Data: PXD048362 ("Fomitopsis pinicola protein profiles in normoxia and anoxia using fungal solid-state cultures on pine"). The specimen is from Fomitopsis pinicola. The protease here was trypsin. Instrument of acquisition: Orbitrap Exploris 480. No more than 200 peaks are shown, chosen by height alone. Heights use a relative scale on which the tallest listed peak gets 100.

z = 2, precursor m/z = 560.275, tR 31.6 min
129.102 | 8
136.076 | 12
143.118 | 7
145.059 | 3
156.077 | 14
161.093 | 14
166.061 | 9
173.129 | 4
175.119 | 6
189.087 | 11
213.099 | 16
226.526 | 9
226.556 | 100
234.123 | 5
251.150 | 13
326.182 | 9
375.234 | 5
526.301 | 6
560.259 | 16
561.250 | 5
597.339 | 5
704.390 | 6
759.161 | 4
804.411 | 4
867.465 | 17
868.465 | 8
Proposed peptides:
  TSGNYATVIGH, almost certain, 99%
Elemental formula: C48H74N14O17
Explained intensity: 27%
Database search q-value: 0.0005
Observed mass: 1118.535 Da
Stretches of unproven order: T1-S2, G3-Y5, T7-V8
Fragment ions:
y1	156.077
y2	213.099
y3	326.182
y5	526.301
y6	597.339
b2	189.087
a2	161.093
Y immonium	136.076